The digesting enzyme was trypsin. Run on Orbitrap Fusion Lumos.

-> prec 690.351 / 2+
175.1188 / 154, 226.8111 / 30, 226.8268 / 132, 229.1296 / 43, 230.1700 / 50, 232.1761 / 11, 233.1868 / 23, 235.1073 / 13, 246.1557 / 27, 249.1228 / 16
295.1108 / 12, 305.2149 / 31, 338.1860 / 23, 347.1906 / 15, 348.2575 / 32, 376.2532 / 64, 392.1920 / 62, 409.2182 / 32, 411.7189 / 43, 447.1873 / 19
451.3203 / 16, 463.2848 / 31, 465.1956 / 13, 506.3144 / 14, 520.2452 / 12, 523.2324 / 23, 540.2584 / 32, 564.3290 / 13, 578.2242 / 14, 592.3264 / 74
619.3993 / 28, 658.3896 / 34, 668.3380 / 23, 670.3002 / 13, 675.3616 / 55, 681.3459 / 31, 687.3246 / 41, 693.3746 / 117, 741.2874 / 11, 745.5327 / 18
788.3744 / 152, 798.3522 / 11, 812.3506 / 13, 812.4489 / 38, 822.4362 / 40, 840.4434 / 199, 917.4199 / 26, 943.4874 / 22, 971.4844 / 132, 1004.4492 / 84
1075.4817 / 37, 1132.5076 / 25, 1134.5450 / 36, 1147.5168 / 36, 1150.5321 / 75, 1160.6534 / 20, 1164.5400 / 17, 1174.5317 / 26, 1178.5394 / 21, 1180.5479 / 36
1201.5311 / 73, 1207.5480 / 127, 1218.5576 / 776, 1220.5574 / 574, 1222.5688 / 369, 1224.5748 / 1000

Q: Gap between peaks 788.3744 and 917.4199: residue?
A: The separation is 129.0455, consistent with glutamate (E) at residue mass 129.0426.

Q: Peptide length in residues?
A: 9 residues in total.

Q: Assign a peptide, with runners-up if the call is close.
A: [+304.2071]-ASETFMYAR 99%

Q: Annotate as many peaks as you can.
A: 175.1188 is y1 | 229.1296 is y2-NH3 | 246.1557 is y2 | 305.2149 is intact tag | 348.2575 is a1 | 376.2532 is b1 | 392.1920 is y3-NH3 | 409.2182 is y3 | 463.2848 is b2 | 465.1956 is internal SETF | 523.2324 is y4-NH3 | 540.2584 is y4 | 564.3290 is a3 | 592.3264 is b3 | 670.3002 is y5-NH3 | 675.3616 is b4-H2O | 681.3459 is parent-H2O^2+ | 687.3246 is y5 | 693.3746 is b4 | 788.3744 is y6 | 812.4489 is a5 | 822.4362 is b5-H2O | 840.4434 is b5 | 917.4199 is y7 | 943.4874 is a6 | 971.4844 is b6 | 1004.4492 is y8 | 1134.5450 is b7

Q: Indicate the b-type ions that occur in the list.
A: b1, b2, b3, b4, b5, b6 and b7.

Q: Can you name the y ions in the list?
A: y1, y2, y3, y4, y5, y6, y7 and y8.